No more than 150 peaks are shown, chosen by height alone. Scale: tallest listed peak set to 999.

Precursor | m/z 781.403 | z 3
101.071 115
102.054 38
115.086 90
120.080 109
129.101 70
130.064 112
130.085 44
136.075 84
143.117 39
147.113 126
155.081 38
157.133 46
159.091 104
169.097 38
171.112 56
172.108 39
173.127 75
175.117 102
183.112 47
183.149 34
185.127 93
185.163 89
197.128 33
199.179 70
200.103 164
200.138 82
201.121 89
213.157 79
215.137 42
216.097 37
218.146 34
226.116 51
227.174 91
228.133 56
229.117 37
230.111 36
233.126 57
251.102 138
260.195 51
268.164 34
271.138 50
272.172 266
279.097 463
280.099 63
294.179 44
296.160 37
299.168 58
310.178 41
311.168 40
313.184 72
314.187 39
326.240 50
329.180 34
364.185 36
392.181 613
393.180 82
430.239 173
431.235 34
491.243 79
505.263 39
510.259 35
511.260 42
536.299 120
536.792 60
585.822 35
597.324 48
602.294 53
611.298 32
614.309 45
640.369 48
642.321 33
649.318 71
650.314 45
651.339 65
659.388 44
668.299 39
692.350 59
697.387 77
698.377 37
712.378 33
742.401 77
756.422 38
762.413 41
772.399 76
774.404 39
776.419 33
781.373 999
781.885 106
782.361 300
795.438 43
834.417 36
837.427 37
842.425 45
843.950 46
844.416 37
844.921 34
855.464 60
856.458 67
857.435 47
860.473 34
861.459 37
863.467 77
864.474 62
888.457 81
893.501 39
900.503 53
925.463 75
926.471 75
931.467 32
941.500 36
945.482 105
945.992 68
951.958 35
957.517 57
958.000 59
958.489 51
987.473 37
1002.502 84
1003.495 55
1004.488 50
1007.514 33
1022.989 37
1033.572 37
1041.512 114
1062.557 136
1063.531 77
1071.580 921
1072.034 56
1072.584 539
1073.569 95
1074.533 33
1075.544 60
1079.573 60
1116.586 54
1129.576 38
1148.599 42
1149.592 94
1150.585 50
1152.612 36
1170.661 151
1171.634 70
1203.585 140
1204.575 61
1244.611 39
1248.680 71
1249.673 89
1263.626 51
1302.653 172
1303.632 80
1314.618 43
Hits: unidentified
Observed mass: 2341.187 Da

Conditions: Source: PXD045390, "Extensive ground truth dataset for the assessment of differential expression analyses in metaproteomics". The protein sample was treated with trypsin for digestion. These are HCD spectra acquired on Orbitrap Exploris 480.